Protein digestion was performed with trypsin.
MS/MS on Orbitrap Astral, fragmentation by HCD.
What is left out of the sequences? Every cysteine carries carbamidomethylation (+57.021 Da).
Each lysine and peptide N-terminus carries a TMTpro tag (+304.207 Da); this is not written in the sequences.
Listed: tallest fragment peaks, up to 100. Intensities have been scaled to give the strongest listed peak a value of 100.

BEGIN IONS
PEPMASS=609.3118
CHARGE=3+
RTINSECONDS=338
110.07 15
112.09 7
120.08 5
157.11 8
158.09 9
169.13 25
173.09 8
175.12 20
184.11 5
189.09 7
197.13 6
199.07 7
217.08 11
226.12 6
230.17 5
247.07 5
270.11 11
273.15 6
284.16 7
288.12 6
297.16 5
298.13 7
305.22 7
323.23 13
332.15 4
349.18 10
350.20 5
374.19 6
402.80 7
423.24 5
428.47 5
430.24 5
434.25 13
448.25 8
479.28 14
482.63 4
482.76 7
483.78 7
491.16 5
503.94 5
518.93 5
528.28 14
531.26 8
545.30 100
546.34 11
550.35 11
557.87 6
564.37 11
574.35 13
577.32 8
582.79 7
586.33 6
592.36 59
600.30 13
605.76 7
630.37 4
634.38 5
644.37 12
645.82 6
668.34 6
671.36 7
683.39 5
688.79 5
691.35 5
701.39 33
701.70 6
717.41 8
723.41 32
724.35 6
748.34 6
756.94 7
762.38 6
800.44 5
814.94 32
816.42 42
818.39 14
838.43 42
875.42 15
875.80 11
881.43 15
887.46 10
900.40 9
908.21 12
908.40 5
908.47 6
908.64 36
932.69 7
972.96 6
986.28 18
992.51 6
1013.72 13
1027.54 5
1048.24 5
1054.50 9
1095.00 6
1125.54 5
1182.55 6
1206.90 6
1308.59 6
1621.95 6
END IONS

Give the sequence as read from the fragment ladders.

The 3+ precursor ion, m/z 609.3118, has neutral mass 1824.914 Da.

The y series is read from the C-terminus and starts from water plus a proton (19.018):
y1 175.12: +156.10 = R
y3 349.18: +174.06 = possibly S + S
y4 448.25: +99.07 = V
y5 545.30: +97.05 = P
y6 644.37: +99.07 = V
y7 701.39: +57.02 = G
y8 816.42: +115.03 = D
y9 887.46: +71.04 = A
Last y ion to MH+: 938.46 = unidentified residues

Starting from a proton (1.007), the b series reads from the N-terminus:
b2 479.28: +478.27 = possibly S + S, after taking off the terminal +304.21
b3 592.36: +113.08 = L/I
b4 723.41: +131.05 = M
b5 838.43: +115.02 = D
b(n) 1125.54: +287.11 = tentatively T + W, order unknown
b(n) 1182.55: +57.01 = G

b 838.43 plus y 887.46 differs from the neutral mass plus two protons by 101.04 = T

These singly charged ions give only part of the sequence: <478.27>LMDTADGVPV<174.06>R. Read L as L or I.

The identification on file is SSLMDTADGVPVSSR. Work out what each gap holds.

[+304.2071]-SS weighs 478.271, for the gap of 478.27.
SS weighs 174.064, for the gap of 174.06.
Peptide mass: 1824.921 Da (calculated).

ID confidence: 99%
Fragment assignments: 545.30 = y5; 592.36 = b3; 838.43 = b5; 816.42 = y8; 701.39 = y7; 723.41 = b4; 169.13 = VP-CO internal; 175.12 = y1; 528.28 = y5-NH3; 479.28 = b2; 574.35 = b3-H2O; 644.37 = y6; 217.08 = DT internal; 564.37 = a3; 887.46 = y9; 349.18 = y3; 158.09 = y1-NH3; 157.11 = y1-H2O; 448.25 = y4; 173.09 = TA internal; 305.22 = intact tag; 112.09 = immonium R-NH3; 189.09 = DT-CO internal; 284.16 = PVS internal; 992.51 = b7-H2O; 197.13 = VP internal; 1182.55 = b9; 273.15 = y5^2; 430.24 = y4-H2O; 683.39 = y7-H2O; 1125.54 = b8; 247.07 = MD internal; 332.15 = y3-NH3